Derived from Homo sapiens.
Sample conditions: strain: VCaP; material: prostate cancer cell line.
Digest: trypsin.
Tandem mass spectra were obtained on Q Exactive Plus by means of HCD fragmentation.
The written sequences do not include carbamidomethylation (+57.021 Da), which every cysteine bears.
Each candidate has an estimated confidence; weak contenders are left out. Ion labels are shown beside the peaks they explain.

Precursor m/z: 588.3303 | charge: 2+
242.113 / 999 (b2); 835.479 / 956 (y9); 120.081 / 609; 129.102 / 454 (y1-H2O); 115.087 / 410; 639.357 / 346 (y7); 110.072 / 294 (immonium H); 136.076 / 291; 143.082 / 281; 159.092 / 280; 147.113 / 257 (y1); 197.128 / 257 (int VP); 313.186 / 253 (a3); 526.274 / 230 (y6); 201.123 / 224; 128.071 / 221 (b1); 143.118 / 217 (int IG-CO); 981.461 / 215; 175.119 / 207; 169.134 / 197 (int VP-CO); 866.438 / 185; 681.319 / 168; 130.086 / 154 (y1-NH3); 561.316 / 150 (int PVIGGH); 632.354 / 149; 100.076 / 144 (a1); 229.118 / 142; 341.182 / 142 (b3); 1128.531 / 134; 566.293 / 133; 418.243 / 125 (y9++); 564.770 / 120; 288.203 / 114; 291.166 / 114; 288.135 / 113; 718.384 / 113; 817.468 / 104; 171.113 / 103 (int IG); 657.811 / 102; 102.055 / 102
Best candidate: [Formyl]-VNVPVIGGHAGK
Confidence in the match: high
Formula: C52H86N16O15; Theoretical neutral mass: 1174.6459 Da; Mass error: +0.2 ppm; Share of listed intensity explained: 56%; Backbone bonds with an ion: 6 of 11; Protein: Malate dehydrogenase, mitochondrial (MDH2, P40926); Species: Homo sapiens; Precursor neutral mass: 1174.646 Da; Stretches of unproven order: P4-V5, G7-G11